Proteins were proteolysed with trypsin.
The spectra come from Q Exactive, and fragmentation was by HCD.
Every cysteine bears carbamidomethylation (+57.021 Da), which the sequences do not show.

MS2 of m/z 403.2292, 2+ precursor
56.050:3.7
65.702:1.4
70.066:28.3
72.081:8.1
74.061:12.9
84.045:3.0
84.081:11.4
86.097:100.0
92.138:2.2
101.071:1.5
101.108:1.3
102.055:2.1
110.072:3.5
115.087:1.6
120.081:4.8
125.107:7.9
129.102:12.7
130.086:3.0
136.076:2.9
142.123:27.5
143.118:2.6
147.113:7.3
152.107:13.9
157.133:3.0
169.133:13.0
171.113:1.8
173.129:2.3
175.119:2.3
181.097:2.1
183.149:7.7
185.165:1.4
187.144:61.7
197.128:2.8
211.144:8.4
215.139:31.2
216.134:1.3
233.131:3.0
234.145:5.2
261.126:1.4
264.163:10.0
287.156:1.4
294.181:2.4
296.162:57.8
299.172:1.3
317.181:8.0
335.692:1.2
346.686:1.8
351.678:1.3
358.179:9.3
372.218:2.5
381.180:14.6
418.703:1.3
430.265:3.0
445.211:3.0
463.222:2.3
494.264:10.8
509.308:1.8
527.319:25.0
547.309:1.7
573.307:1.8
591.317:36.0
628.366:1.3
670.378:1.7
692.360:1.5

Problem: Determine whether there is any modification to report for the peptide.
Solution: Yes. Mods: oxidation on M5.

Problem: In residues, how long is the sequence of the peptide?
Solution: The peptide is 7 residues long.

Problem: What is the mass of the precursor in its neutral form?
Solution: (m/z − 1.00728) × 2 = 804.444 Da.

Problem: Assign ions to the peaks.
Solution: 147.11: y1 +K; 234.15: y2 +S; 381.18: y3 +M[Oxidation]; 494.26: y4 +L; 591.32: y5 +P; 296.16: y5²⁺; 692.36: y6 +T; 346.69: y6²⁺; 215.14: b2 +LT; 129.10: y1-H2O; 130.09: y1-NH3; 216.13: y2-H2O; 317.18: y3-CH4SO; 430.27: y4-CH4SO; 527.32: y5-CH4SO; 573.31: y5-H2O; 264.16: y5-CH4SO²⁺; 287.16: y5-H2O²⁺; 628.37: y6-CH4SO; 197.13: b2-H2O; 294.18: b3-H2O; 187.14: a2; 183.15: int PL-CO; 211.14: int PL; 233.13: int LM[Oxidation]-CO; 261.13: int LM[Oxidation]; 358.18: int PLM[Oxidation]; 445.21: int PLM[Oxidation]S; 70.07: imm(P); 74.06: imm(T); 84.08: imm(K-NH3); 86.10: imm(L/I); 101.11: imm(K)

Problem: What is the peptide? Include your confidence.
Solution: LTPLM[Oxidation]SK
ID confidence: near certain

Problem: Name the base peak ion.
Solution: m/z 86.097 is assigned as imm(L/I), that is, the immonium ion of leucine or isoleucine.